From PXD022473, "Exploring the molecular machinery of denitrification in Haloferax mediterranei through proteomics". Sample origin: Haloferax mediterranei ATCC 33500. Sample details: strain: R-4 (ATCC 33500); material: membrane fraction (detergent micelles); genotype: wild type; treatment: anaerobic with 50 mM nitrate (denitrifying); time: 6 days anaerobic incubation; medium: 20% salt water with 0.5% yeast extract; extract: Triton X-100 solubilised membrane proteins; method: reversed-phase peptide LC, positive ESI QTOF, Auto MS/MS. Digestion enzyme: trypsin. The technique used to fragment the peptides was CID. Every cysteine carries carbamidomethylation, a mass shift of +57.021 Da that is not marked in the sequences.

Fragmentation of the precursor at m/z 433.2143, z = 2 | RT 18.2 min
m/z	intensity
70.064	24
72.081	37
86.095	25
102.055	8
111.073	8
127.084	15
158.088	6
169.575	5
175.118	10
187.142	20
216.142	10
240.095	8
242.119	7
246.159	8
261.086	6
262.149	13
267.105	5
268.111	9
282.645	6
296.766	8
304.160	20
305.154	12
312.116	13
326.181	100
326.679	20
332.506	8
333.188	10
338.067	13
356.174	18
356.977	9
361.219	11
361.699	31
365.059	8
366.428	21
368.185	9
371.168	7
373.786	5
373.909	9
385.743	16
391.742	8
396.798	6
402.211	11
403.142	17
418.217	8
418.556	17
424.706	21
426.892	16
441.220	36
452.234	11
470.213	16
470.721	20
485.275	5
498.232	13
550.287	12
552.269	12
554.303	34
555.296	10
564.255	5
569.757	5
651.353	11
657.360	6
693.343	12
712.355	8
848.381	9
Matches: {"[+27.9949]-DAPLHER": "90%"}
Monoisotopic mass: 864.4090 Da
Mass error: +5.8 ppm
Matched intensity: 34%
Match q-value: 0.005
Source protein: Large ribosomal subunit protein uL24 (rpl24P, I3R7P8)
Measured neutral mass: 864.414 Da
Order taken from the database: none
What each peak is:
70.064 → imm(P)
86.095 → imm(L/I)
102.055 → imm(E)
175.118 → y1+
304.160 → y2+
312.116 → b3+
326.181 → y5++
361.699 → y6++
441.220 → y3+
554.303 → y4+
651.353 → y5+